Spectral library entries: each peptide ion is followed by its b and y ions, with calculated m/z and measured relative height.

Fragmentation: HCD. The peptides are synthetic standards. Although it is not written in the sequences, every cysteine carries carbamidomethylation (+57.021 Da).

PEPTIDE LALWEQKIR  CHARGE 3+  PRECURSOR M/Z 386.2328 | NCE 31
972.562  1 = y7; 859.478  60 = y6; 673.399  100 = y5; 544.357  53 = y4; 522.303  16 = y8 2+; 486.785  25 = y7 2+; 430.243  70 = y6 2+; 416.298  20 = y3
337.203  2 = y5 2+; 288.203  17 = y2; 272.682  1 = y4 2+; 185.128  32 = b2; 175.119  27 = y1

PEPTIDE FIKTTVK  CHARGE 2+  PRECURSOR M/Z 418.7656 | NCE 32
689.456  26 = y6; 591.350  4 = b5; 576.372  100 = y5; 448.277  31 = y4; 347.229  16 = y3; 345.231  5 = y6 2+; 288.689  5 = y5 2+; 261.160  6 = b2
246.181  7 = y2; 147.113  28 = y1

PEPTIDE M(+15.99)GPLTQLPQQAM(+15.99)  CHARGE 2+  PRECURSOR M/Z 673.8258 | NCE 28
1181.598  8 = b11; 1110.561  8 = b10; 982.503  10 = b9; 932.451  2 = y8; 757.391  40 = b7; 703.344  15 = y6; 644.307  14 = b6; 590.260  100 = y5
516.249  6 = b5; 493.208  2 = y4; 415.201  6 = b4; 365.149  13 = y3; 302.117  3 = b3; 237.090  33 = y2; 205.064  2 = b2; 166.053  52 = y1

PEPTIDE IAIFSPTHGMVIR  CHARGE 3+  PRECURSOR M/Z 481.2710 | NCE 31
1144.593  8 = y10; 997.525  19 = y9; 910.493  36 = y8; 813.440  10 = y7; 712.392  17 = y6; 664.861  33 = y12 2+; 629.342  35 = y11 2+; 575.333  31 = y5
572.800  63 = y10 2+; 518.312  4 = y4; 499.266  93 = y9 2+; 455.750  100 = y8 2+; 407.224  13 = y7 2+; 387.271  3 = y3; 356.700  30 = y6 2+; 298.213  5 = b3
288.203  2 = y2; 185.128  56 = b2; 175.119  10 = y1

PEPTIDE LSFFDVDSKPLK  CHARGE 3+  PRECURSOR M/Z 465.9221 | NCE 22
1048.567  3 = y9; 901.499  8 = y8; 786.472  3 = y7; 687.404  8 = y6; 641.838  90 = y11 2+; 610.287  2 = b5; 598.322  100 = y10 2+; 572.377  4 = y5
524.787  32 = y9 2+; 451.253  7 = y8 2+; 393.740  7 = y7 2+; 357.250  5 = y3; 286.692  8 = y5 2+; 201.123  27 = b2; 147.113  3 = y1

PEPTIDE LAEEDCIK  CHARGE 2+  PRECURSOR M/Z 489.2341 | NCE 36
864.377  100 = y7; 793.340  76 = y6; 718.271  3 = b6; 664.297  53 = y5; 535.254  55 = y4; 420.228  69 = y3; 314.171  7 = b3; 260.197  40 = y2
185.128  70 = b2; 147.113  59 = y1